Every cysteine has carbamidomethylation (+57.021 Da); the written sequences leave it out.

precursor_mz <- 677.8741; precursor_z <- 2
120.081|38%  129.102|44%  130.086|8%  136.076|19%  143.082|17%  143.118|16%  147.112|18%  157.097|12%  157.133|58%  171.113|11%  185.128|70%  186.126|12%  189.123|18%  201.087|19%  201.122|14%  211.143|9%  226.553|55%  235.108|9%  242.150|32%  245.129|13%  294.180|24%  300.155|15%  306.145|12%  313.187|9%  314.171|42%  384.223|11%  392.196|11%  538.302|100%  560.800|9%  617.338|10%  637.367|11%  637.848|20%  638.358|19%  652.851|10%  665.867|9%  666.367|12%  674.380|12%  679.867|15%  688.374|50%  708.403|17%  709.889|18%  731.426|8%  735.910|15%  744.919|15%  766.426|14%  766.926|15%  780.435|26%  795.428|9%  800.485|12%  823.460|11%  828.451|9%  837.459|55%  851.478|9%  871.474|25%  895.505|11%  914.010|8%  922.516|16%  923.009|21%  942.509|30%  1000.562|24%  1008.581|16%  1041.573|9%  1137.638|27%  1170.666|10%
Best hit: LAEVAYAVPFFK (prob. 99%)
Mass error: +0.3 ppm | Backbone bonds with an ion: 9 of 11 | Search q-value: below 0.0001 | Precursor neutral mass: 1353.734 Da | Order not shown by the fragments: L1-A2, P9-F10
Fragment matches:
120.081 → imm. F
129.102 → y1-H2O
130.086 → y1-NH3
136.076 → imm. Y
147.112 → y1
157.133 → a2
185.128 → b2
294.180 → y2
300.155 → internal AEV
306.145 → internal AYA
314.171 → b3
392.196 → internal PFF
538.302 → y4
637.367 → y5
708.403 → y6
871.474 → y7
942.509 → y8
1041.573 → y9

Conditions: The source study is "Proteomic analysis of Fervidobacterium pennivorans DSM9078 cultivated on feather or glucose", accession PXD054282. Derived from Fervidobacterium pennivorans DSM 9078. Proteolysis: trypsin. Mass spectrometer: Orbitrap Exploris 480.